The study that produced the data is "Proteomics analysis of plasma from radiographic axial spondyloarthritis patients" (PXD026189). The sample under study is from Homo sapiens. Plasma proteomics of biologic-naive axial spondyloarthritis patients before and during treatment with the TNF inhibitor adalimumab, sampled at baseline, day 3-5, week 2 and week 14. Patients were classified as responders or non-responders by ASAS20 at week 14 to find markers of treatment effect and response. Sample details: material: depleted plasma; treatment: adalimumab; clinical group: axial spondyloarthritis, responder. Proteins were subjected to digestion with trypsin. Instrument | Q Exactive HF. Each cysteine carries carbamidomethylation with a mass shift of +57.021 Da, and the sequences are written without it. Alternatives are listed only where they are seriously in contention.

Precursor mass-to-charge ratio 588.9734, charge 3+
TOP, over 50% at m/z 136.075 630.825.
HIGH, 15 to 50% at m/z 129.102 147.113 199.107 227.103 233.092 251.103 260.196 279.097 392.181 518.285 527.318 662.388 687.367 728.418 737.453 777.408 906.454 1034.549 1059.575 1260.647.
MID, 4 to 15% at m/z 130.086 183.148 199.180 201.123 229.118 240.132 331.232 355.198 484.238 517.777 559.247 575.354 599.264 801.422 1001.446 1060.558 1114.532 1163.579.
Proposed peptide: YN(+0.98)ILPEKEDSPFALK - 99%
Modified residues: deamidation on N2
Formula: C82H125N17O26
Monoisotopic mass: 1763.8982 Da
Mass error: +0.1 ppm
Matched intensity: 72%
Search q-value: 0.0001
Protein match: Pregnancy zone protein (PZP, P20742)
Measured neutral mass: 1763.898 Da
Order taken from the database: P5-E6, P11-F12
Fragment annotation:
147.113: y1
260.196: y2
331.232: y3
575.354: y5
662.388: y6
777.408: y7
906.454: y8
1034.549: y9
517.777: y9^2
1260.647: y11
630.825: y11^2
687.367: y12^2
801.422: y14^2
279.097: b2
392.181: b3
129.102: y1-H2O
130.086: y1-NH3
251.103: a2
199.107: int(PE-CO)
201.123: int(N(+0.98)I-CO)
227.103: int(PE)
229.118: int(N(+0.98)I)
355.198: int(PEK)
484.238: int(PEKE)
599.264: int(PEKED)
136.075: immonium Y